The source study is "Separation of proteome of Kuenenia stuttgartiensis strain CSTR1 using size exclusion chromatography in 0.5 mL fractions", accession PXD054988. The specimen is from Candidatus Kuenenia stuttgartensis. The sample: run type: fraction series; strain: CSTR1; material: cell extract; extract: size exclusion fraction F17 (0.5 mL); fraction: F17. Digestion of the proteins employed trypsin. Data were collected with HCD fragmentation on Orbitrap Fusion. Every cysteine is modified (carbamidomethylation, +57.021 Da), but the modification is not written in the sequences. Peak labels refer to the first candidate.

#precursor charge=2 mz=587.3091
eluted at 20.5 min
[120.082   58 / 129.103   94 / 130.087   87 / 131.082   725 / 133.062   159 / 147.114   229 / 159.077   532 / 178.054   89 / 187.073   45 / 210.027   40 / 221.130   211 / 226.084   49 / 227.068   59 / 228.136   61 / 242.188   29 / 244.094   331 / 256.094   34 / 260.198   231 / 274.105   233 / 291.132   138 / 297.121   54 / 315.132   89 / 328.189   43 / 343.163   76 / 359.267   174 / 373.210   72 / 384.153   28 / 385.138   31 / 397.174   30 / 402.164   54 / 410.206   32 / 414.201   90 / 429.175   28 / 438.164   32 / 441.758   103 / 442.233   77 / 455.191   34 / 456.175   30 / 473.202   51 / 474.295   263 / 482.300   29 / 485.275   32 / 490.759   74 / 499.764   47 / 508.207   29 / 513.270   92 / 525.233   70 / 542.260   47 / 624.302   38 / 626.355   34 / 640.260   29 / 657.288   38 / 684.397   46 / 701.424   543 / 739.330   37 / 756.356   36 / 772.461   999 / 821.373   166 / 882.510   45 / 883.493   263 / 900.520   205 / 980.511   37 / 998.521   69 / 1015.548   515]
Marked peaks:
772.461 → y(7)
131.082 → a(2)
701.424 → y(6)
159.077 → b(2)
1015.548 → y(9)
244.094 → int. DQ
883.493 → y(8)-NH3
474.295 → y(4)
274.105 → b(3)
260.198 → y(2)
147.114 → y(1)
900.520 → y(8)
359.267 → y(3)
441.758 → y(8)-H2O++
129.103 → y(1)-H2O
414.201 → int. ANLD
315.132 → int. ADQ
130.087 → y(1)-NH3
442.233 → int. NLDV
343.163 → int. NLD
998.521 → y(9)-NH3
228.136 → int. NL
402.164 → b(4)
473.202 → b(5)
499.764 → y(9)-NH3++
684.397 → y(6)-NH3
882.510 → y(8)-H2O
187.073 → int. AD
328.189 → int. LDV
455.191 → b(5)-H2O
256.094 → b(3)-H2O
385.138 → b(4)-NH3
456.175 → b(5)-NH3
242.188 → y(2)-H2O
384.153 → b(4)-H2O
429.175 → int. DQAN
Peptide candidates:
  SADQANLDVLK: secure, 99%
Modified residues: none | Molecular formula: C49H84N14O19 | Calculated monoisotopic mass: 1172.6037 Da | Precursor error: -0.1 ppm | Cleavages seen: 8 of 10 | Taxon: Kuenenia stuttgartiensis | Neutral mass: 1172.604 Da